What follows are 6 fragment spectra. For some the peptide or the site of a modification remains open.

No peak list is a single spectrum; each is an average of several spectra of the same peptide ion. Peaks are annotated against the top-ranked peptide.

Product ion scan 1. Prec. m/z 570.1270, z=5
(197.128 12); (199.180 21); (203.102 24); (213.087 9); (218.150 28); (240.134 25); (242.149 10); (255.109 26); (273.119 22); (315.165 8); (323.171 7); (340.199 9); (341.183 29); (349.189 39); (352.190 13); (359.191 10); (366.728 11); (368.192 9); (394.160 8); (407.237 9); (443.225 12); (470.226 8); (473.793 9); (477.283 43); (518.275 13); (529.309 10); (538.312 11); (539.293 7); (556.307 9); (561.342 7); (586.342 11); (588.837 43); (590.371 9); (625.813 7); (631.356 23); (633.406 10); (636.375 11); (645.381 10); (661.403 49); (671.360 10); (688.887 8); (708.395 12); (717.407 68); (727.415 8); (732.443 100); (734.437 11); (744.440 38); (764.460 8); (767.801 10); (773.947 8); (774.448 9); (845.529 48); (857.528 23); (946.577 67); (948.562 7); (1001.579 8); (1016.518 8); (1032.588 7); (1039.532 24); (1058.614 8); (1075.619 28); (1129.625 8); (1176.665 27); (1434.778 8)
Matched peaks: 218.150 -> y_2; 242.149 -> b_3; 255.109 -> ANS-H2O internal; 273.119 -> ANS internal; 315.165 -> NSI internal; 349.189 -> y_3; 359.191 -> GSLT internal; 366.728 -> y_7^2+; 443.225 -> b_5; 473.793 -> y_9^2+; 477.283 -> y_4; 538.312 -> y_10^2+; 539.293 -> b_6-NH3; 556.307 -> b_6; 588.837 -> y_11^2+; 590.371 -> y_5; 636.375 -> y_12-H2O^2+; 645.381 -> y_12^2+; 661.403 -> y_6; 688.887 -> y_13^2+; 708.395 -> y_14-H2O^2+; 717.407 -> y_14^2+; 727.415 -> b_14-NH3^2+; 732.443 -> y_7; 773.947 -> y_15^2+; 774.448 -> y_15^2+ isotope; 845.529 -> y_8; 946.577 -> y_9; 1075.619 -> y_10; 1176.665 -> y_11
Putative IDs:
* GIANSILIKFN[Deamidated]QIGSLTETLAAIKMAK (prob. 95%)
PTMs: deamidation on N11; Monoisotopic mass: 2845.5987 Da; Matched intensity: 63%; Residues whose order the peaks leave open: G1-A3, N4-S5, L7-Q12, A26-K27

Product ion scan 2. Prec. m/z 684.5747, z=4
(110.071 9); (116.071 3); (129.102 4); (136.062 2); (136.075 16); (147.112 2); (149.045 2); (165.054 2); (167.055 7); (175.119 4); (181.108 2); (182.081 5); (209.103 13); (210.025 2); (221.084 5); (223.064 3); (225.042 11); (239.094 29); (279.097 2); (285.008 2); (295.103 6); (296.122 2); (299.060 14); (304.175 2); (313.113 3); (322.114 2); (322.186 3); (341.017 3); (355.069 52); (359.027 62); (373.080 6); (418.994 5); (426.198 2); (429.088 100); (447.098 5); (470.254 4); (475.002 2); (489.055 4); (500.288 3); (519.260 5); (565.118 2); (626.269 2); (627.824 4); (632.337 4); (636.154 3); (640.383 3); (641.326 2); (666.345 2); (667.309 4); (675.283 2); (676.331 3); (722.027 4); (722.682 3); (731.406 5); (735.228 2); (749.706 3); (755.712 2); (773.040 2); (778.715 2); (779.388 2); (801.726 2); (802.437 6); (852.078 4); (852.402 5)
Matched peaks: 110.071 -> immonium H; 136.075 -> immonium Y; 181.108 -> a_2; 182.081 -> y_1; 209.103 -> b_2; 279.097 -> y_2-NH3; 296.122 -> y_2; 304.175 -> b_3-H2O; 322.186 -> b_3; 852.078 -> b_26^3+; 852.402 -> b_26^3+ isotope
Putative IDs:
* HAISTVVPSRPVSHHSN[Deamidated]N[Deamidated]AGGGTSSNY (prob. 40%)
* HAISTVVPSRPVSHHSNN[Deamidated]AGGGTSSN[Deamidated]Y (prob. 10%)
* HAISTVVPSRPVSHHSN[Deamidated]NAGGGTSSN[Deamidated]Y (prob. 10%)
* other (prob. 40%)
Localization is not certain.

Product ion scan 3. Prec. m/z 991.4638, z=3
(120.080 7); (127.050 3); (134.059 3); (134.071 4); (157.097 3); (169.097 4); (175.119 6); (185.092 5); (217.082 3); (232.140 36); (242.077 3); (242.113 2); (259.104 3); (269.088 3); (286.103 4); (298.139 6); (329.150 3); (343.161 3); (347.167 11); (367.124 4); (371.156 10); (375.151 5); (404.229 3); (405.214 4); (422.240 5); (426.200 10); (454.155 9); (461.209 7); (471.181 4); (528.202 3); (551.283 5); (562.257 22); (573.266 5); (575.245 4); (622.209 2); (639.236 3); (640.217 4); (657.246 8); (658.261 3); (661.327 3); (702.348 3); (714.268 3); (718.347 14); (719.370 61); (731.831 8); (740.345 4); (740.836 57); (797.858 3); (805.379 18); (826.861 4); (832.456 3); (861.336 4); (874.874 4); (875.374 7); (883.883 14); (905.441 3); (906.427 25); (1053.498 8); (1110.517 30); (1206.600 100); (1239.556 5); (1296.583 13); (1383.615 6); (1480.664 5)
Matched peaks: 120.080 -> immonium F; 157.097 -> GV internal; 175.119 -> y_1; 185.092 -> PS internal; 232.140 -> y_2; 242.113 -> PSG internal; 347.167 -> y_3; 371.156 -> PSGE internal; 461.209 -> y_4; 562.257 -> y_5; 575.245 -> PSGEGF internal; 661.327 -> y_6; 718.347 -> y_7; 731.831 -> y_15-H2O^2+; 740.836 -> y_15^2+; 797.858 -> y_16^2+; 805.379 -> y_8; 874.874 -> y_18-H2O^2+; 875.374 -> y_18-NH3^2+; 883.883 -> y_18^2+; 906.427 -> y_9; 1053.498 -> y_10; 1110.517 -> y_11; 1239.556 -> y_12; 1296.583 -> y_13; 1383.615 -> y_14; 1480.664 -> y_15
Putative IDs:
* GLNFAVQYQGKN[Deamidated]GNPSGEGFTSGVTNN[Deamidated]GR (prob. 75%)
* GLN[Deamidated]FAVQYQGKNGNPSGEGFTSGVTNN[Deamidated]GR (prob. 15%)
* GLNFAVQYQGKNGN[Deamidated]PSGEGFTSGVTNN[Deamidated]GR (prob. 10%)
Localization is not certain.

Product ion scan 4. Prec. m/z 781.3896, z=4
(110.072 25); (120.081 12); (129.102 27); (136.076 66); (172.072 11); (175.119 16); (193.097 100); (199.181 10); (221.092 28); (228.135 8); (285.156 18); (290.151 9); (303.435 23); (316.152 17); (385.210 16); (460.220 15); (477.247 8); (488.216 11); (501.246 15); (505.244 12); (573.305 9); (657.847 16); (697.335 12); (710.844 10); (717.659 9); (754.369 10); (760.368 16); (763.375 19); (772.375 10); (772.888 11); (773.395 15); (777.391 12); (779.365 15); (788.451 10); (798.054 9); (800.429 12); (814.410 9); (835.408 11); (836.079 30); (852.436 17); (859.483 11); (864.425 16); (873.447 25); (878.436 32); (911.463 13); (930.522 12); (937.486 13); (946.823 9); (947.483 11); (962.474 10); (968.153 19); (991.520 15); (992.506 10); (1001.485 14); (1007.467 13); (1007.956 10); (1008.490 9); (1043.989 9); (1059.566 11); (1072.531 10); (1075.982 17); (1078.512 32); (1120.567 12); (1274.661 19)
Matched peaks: 110.072 -> immonium H; 136.076 -> immonium Y; 172.072 -> GN internal; 175.119 -> y_1; 193.097 -> a_2; 221.092 -> b_2; 228.135 -> NL internal; 285.156 -> GNL internal; 477.247 -> a_5; 488.216 -> b_5-NH3; 501.246 -> y_8^2+; 505.244 -> b_5; 697.335 -> y_12^2+; 717.659 -> y_18^3+; 760.368 -> y_19^3+; 798.054 -> y_20^3+; 800.429 -> y_7-CH4SO; 835.408 -> y_14^2+; 864.425 -> y_7; 873.447 -> y_22^3+; 937.486 -> y_8-CH4SO; 968.153 -> y_25^3+; 1001.485 -> y_8; 1007.467 -> y_17^2+; 1007.956 -> y_17^2+ isotope; 1043.989 -> y_18-CH4SO^2+; 1072.531 -> y_9; 1075.982 -> y_18^2+
Putative IDs:
* GYGNLIIIKHNDDYLSAYAHNDTM[Oxidation]LVR (prob. 90%)
PTMs: oxidation on M24; Monoisotopic mass: 3121.5291 Da; Matched intensity: 50%; Residues whose order the peaks leave open: G1-Y2, G3-L5, N11-D13, Y14-L15, S16-Y18, N21-V26

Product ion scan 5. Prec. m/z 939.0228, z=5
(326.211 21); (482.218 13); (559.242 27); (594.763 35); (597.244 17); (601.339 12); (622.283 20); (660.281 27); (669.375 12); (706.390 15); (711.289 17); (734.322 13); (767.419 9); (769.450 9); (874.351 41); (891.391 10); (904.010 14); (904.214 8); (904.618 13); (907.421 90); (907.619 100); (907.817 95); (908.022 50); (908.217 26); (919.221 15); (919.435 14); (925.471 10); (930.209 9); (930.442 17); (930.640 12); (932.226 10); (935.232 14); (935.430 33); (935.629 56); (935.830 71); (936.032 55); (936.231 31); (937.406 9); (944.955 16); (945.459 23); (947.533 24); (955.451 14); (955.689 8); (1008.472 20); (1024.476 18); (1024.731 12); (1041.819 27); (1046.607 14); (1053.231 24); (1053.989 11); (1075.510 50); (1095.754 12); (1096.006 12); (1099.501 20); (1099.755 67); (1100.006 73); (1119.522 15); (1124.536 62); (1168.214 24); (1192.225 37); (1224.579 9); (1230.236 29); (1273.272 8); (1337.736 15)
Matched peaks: 669.375 -> y_12^2+; 706.390 -> y_6; 935.430 -> precursor-H2O^5+; 935.629 -> precursor-NH3^5+; 935.830 -> precursor-NH3^5+ isotope; 936.032 -> precursor-NH3^5+ 2nd isotope; 936.231 -> precursor-NH3^5+ 3rd isotope; 947.533 -> y_8; 1041.819 -> y_26^3+; 1046.607 -> y_9; 1075.510 -> y_27^3+; 1337.736 -> y_12
Putative IDs:
* GHWDN[Deamidated]YKDAMFTTSSENREYC[Carbamidomethyl]IKPM[Oxidation]N[Deamidated]C[Carbamidomethyl]PGHVQIFNQGLK (prob. 20%)
* GHWDN[Deamidated]YKDAMFTTSSEN[Deamidated]REYC[Carbamidomethyl]IKPM[Oxidation]NC[Carbamidomethyl]PGHVQIFNQGLK (prob. 20%)
* GHWDN[Deamidated]YKDAM[Oxidation]FTTSSEN[Deamidated]REYC[Carbamidomethyl]IKPMNC[Carbamidomethyl]PGHVQIFNQGLK (prob. 10%)
* GHWDNYKDAMFTTSSEN[Deamidated]REYC[Carbamidomethyl]IKPM[Oxidation]N[Deamidated]C[Carbamidomethyl]PGHVQIFNQGLK (prob. 10%)
* other (prob. 40%)
Localization is not certain.

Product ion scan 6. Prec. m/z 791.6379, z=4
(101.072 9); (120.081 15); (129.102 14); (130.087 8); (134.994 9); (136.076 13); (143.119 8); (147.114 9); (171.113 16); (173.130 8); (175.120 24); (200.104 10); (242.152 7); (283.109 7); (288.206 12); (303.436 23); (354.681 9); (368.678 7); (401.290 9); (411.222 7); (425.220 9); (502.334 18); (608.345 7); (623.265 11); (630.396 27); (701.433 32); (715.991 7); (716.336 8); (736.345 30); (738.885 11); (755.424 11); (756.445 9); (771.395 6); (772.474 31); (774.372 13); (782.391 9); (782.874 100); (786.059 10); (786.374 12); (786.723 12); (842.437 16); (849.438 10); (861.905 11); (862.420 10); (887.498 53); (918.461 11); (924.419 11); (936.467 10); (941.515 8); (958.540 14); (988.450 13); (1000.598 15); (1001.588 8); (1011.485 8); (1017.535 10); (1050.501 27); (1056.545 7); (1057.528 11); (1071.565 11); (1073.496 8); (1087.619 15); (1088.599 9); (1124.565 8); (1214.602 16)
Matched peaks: 101.072 -> immonium Q; 120.081 -> immonium F; 175.120 -> y_1; 200.104 -> AQ internal; 288.206 -> y_2; 368.678 -> b_6^2+; 401.290 -> y_3; 425.220 -> b_7^2+; 502.334 -> y_4; 623.265 -> b_5; 630.396 -> y_5; 701.433 -> y_6; 736.345 -> b_6; 772.474 -> y_7; 849.438 -> b_7; 887.498 -> y_8; 918.461 -> b_8-H2O; 924.419 -> b_16^2+; 936.467 -> b_8; 988.450 -> b_17^2+; 1050.501 -> b_9; 1057.528 -> y_19^2+; 1073.496 -> b_19-H2O^2+; 1087.619 -> y_10; 1214.602 -> y_22^2+
Putative IDs:
* GRFDM[Oxidation]IISNPPFHDGM[Oxidation]QTSLDAAQTLIR (prob. 99%)
PTMs: oxidation on M5 and oxidation on M16; Monoisotopic mass: 3162.5227 Da; Matched intensity: 47%; Residues whose order the peaks leave open: G1-M5, P10-M16, S19-L20

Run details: The origin of the sample is Escherichia coli. Dissociation method: HCD.